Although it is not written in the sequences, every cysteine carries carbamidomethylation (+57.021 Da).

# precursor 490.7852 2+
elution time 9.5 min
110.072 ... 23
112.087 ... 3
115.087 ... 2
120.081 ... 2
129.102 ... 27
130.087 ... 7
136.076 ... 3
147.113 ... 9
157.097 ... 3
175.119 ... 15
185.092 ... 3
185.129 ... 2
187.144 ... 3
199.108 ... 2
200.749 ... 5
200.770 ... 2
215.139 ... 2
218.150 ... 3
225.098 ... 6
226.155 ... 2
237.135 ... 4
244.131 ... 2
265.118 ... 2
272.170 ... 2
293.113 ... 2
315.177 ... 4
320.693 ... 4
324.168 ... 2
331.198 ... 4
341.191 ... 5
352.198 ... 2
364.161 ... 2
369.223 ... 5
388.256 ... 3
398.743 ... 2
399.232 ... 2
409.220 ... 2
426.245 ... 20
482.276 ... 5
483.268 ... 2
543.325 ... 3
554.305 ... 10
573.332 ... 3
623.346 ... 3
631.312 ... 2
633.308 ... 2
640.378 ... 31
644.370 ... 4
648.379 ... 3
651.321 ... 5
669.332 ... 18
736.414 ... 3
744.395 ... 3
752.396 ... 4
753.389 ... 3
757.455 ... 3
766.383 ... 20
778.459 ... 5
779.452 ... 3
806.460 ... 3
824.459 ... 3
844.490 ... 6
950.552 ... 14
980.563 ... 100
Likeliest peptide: SPRPPISAR (confidence 99%)
Modified residues: none
Chemical formula: C42H73N15O12
Cleavages seen: 5 of 8
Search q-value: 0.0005
Protein: Beta-parvin (409755, A0A7M7R646)
Order not fixed by the main ion series: S1-P2, P5-I6, S7-A8
Peaks accounted for:
| m/z | ion |
|---|---|
| 175.119 | y1 |
| 543.325 | y5 |
| 640.378 | y6 |
| 320.693 | y6(2+) |
| 398.743 | y7(2+) |
| 185.092 | b2 |
| 341.191 | b3 |
| 648.379 | b6 |
| 806.460 | b8 |
| 315.177 | y3-18 |
| 623.346 | y6-17 |
| 779.452 | y7-17 |
| 324.168 | b3-17 |
| 157.097 | a2 |
| 778.459 | a8 |
| 482.276 | precursor-17(2+) |
| 980.563 | precursor |
| 112.087 | Imm-R-17 |

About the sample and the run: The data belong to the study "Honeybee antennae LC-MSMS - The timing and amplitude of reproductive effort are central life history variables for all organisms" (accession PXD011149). Organism(s): Apis mellifera. Protein cleavage by trypsin. Mass spectrometer: Q Exactive.